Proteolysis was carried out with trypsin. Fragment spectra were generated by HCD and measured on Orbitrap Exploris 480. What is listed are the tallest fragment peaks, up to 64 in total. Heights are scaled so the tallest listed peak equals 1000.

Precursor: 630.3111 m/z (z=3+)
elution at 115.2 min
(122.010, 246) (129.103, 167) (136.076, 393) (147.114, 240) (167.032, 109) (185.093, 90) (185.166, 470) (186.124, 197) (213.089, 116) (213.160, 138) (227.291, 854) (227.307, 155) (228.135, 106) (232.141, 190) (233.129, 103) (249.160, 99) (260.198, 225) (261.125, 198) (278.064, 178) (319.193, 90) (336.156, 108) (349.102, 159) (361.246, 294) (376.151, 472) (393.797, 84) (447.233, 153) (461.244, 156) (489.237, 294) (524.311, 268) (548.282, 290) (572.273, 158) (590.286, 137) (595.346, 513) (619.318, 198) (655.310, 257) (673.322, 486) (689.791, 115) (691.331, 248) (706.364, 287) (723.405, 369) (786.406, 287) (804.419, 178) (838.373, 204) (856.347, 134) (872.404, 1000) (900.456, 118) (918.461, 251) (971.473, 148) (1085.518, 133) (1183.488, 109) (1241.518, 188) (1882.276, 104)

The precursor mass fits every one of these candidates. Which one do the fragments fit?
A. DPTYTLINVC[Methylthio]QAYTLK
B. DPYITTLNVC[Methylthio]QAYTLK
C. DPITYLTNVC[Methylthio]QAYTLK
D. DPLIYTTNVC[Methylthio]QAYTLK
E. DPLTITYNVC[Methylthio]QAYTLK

Option B. Totals of matched b and y ions: 13 for A, 16 for B, 13 for C, 12 for D and 12 for E.

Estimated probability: 98%
Matched peaks: y1-H2O (129.103), imm(Y) (136.076), y1 (147.114), a2 (185.093), b2 (213.089), internal LN (228.135), internal PY-CO (233.129), y2 (260.198), internal PY (261.125), internal C[Methylthio]Q (278.064), internal AYT (336.156), internal C[Methylthio]QA (349.102), y3 (361.246), b3 (376.151), a4 (461.244), b4 (489.237), y4 (524.311), b5-H2O (572.273), b5 (590.286), y5 (595.346), b6-H2O (673.322), b6 (691.331), y6 (723.405), b7-H2O (786.406), b7 (804.419), y7 (872.404), b8-H2O (900.456), b8 (918.461), y8 (971.473), y9 (1085.518)